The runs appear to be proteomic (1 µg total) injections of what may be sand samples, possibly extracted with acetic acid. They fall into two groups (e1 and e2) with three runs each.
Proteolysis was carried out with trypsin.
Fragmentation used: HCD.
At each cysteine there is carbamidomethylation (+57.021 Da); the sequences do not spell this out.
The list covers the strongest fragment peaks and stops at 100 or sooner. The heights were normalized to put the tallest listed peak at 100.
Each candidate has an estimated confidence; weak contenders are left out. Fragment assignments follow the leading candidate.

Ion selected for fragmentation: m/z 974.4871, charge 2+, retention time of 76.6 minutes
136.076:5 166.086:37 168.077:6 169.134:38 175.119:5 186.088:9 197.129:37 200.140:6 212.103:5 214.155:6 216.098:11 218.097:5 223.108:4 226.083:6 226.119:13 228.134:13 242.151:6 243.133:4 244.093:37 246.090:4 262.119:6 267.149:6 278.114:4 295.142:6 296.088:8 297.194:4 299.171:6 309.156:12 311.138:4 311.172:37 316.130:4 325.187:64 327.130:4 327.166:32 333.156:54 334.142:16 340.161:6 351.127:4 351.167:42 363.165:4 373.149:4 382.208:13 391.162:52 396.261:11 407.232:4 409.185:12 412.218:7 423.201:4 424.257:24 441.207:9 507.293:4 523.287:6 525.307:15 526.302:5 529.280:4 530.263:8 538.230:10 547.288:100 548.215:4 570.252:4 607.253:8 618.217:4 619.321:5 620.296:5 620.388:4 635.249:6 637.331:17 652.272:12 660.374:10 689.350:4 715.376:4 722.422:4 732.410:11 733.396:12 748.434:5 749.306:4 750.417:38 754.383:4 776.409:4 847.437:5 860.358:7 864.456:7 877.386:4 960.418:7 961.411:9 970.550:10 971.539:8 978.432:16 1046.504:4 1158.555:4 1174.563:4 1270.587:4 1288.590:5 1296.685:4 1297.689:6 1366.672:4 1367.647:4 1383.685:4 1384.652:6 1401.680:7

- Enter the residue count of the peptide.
  Residue count: 17.

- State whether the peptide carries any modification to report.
  No modification to report.

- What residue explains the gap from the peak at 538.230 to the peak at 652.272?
  The difference is 114.042, which corresponds to asparagine (N), residue mass 114.043.

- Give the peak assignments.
  y1 at 166.09, y2 at 223.11, y3 at 351.17, y5 at 547.29, y6 at 660.37, y12 at 1296.69, b2 at 244.09, b3 at 391.16, b4 at 538.23, b5 at 652.27, b7 at 877.39, b8 at 978.43, b10 at 1174.56, b11 at 1288.59, b12 at 1401.68, y3-H2O at 333.16, y3-NH3 at 334.14, y5-NH3 at 530.26, b2-H2O at 226.08, b3-H2O at 373.15, b5-NH3 at 635.25, b7-NH3 at 860.36, b8-H2O at 960.42, b8-NH3 at 961.41, b11-H2O at 1270.59, b12-NH3 at 1384.65, a2 at 216.10, a3 at 363.17, internal-PQT-H2O at 309.16, internal-PVN at 311.17, internal-NIP at 325.19, internal-PQT at 327.17, internal-NPQ at 340.16, internal-PVQG at 382.21, internal-FFN at 409.19, internal-TPVN at 412.22, internal-PVNI at 424.26, internal-NPQT at 441.21, internal-PQTPV at 523.29, internal-PQTPVN at 637.33, y12 iso1 at 1297.69

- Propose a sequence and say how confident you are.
  NEFFNPQTPVNIPVQGF
Estimated probability: 99%
Also possible: none

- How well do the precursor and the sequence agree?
  The calculated m/z comes out at 974.4836, for an error of +3.6 ppm.

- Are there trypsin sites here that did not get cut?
  No.

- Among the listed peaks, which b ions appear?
  b2, b3, b4, b5, b7, b8, b10, b11 and b12.

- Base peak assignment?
  Ion: y5. m/z: 547.288. Corresponds to the last 5 residues (PVQGF), charge 1+.